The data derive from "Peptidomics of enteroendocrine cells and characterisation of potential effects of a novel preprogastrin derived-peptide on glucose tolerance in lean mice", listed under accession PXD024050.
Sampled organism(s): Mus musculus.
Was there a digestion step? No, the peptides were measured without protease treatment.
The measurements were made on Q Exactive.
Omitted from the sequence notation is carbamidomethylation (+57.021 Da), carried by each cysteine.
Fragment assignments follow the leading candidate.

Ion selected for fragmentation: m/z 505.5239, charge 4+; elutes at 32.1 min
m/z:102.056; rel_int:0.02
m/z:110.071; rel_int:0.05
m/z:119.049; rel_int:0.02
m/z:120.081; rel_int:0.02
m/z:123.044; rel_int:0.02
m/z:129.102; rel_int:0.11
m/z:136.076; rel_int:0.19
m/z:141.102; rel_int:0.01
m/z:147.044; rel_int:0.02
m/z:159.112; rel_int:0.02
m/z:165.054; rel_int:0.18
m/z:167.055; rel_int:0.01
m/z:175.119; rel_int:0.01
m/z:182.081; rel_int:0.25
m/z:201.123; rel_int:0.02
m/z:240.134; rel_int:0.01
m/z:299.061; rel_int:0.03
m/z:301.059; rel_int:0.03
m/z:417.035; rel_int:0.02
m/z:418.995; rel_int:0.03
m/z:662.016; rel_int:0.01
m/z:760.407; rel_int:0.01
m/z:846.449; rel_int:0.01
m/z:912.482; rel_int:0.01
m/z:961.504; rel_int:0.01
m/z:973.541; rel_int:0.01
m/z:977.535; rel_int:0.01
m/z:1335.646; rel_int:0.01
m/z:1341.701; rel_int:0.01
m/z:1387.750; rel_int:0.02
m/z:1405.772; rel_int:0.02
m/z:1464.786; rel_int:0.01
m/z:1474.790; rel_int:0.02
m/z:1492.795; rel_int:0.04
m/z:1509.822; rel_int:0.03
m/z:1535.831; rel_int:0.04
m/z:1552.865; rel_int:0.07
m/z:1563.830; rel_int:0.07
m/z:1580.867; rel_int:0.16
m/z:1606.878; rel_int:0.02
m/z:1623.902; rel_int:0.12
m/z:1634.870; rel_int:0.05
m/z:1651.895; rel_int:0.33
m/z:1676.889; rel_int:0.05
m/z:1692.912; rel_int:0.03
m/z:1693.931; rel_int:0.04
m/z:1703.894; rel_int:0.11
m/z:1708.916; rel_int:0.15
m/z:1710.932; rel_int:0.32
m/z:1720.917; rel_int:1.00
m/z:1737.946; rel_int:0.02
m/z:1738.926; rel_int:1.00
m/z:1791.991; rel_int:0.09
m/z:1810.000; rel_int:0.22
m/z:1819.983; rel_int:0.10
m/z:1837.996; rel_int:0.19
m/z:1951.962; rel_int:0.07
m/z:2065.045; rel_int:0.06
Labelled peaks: immonium Y 136.076; a2 159.112; y1 182.081; b13-NH3 1405.772; b14-NH3 1492.795; b14 1509.822; a15 1552.865; b15-NH3 1563.830; b15 1580.867; a16 1623.902; b16-NH3 1634.870; b16 1651.895; a17 1710.932; b17-H2O 1720.917; b17 1738.926; a18 1810.000; b18-H2O 1819.983; b18 1837.996
Leading candidate: SVRTPSQRVRPASSAASVY
ID confidence: fairly high
Mods: none; Molecular formula: C85H143N29O28; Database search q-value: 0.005; Source protein: Keratin, type I cytoskeletal 18 (Krt18, P05784); Organism: Mus musculus; Measured neutral mass: 2018.066 Da